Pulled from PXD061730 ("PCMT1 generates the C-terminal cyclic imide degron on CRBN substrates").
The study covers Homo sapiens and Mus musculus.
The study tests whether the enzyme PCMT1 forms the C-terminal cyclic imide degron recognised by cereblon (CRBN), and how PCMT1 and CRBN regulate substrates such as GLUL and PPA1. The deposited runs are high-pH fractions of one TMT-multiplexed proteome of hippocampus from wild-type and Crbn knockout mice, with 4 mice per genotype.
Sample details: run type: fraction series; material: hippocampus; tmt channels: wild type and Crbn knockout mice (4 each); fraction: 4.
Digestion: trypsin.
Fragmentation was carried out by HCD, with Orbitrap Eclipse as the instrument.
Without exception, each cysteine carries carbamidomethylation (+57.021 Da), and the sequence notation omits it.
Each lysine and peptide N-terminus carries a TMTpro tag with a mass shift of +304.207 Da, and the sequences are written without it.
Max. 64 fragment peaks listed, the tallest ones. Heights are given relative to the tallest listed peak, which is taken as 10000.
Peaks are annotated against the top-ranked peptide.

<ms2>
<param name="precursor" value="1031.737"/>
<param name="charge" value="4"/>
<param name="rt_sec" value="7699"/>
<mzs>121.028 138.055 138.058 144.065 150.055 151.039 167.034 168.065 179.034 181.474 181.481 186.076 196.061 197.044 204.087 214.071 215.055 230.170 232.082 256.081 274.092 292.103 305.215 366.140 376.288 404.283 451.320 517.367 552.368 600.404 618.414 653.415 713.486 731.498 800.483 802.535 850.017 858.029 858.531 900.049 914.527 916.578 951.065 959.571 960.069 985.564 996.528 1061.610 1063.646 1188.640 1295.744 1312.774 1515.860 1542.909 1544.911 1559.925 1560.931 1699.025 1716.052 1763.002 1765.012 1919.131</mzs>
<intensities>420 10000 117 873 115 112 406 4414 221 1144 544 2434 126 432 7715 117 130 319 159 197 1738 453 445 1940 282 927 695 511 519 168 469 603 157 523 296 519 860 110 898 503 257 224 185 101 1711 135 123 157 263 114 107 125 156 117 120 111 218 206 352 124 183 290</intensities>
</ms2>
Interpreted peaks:
y1 +K	451.32
y2 +T	552.37
y3 +T	653.42
y4 +F	800.48
y5 +N	914.53
y6 +A	985.56
y9 +LTL	1312.77
b1 +V	404.28
b2 +L	517.37
b3 +T	618.41
b4 +L	731.50
b5 +A	802.54
b6 +N	916.58
b7 +F	1063.65
y9-NH3	1295.74
b3-H2O	600.40
b4-H2O	713.49
a1	376.29
ox HexNAc fragment	138.06
ox HexNAc fragment	144.07
ox HexNAc-2H2O	168.07
ox HexNAc-H2O	186.08
ox HexNAc	204.09
ox NeuAc-H2O	274.09
ox NeuAc	292.10
ox HexHexNAc	366.14
Y0++	858.53
Y1++	960.07
Y2++	1061.61
Y0	1716.05
Y1	1919.13
cleaved tag	305.22
Plausible peptides:
- VLTLAN[Glycan:HexNAc5Hex5NeuAc2]FTTK [90%]
Mods: an N-glycan of composition HexNAc5Hex5NeuAc2 on N6 | Theoretical neutral mass: 4122.8997 Da | Explained intensity: 84% | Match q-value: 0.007 | Protein's organism: Mus musculus | Stretches of unproven order: none